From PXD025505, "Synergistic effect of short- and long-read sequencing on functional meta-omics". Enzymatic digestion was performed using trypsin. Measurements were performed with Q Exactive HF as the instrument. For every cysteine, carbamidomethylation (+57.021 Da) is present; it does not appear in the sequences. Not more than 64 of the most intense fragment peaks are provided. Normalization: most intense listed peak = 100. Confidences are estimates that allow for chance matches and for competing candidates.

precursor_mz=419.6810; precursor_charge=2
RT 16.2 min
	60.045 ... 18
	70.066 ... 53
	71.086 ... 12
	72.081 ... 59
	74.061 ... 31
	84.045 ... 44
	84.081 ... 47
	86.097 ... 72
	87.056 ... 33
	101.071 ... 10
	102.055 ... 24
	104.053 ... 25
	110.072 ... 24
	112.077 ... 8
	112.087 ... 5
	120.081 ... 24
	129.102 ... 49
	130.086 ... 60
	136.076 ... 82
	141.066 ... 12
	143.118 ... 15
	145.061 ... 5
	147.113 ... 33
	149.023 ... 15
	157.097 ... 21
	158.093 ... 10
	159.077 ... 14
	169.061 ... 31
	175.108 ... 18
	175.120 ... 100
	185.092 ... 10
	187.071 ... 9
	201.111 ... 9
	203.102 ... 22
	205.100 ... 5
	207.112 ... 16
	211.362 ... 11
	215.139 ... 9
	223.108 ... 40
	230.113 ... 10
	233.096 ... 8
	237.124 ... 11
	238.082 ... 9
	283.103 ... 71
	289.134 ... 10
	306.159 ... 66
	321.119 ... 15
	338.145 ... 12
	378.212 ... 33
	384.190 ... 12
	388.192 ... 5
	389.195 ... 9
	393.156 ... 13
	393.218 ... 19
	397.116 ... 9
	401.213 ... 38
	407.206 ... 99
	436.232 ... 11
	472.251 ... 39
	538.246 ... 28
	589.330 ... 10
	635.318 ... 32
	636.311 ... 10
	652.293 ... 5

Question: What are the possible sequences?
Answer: EGNMTMR (confidence 98%)

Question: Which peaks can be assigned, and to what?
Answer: 175.120 = y1 | 306.159 = y2 | 407.206 = y3 | 538.246 = y4 | 652.293 = y5 | 187.071 = b2 | 158.093 = y1-NH3 | 289.134 = y2-NH3 | 389.195 = y3-H2O | 169.061 = b2-H2O | 283.103 = b3-H2O | 102.055 = a1 | 159.077 = a2 | 74.061 = immonium T | 84.045 = immonium E-H2O | 87.056 = immonium N | 104.053 = immonium M | 112.087 = immonium R-NH3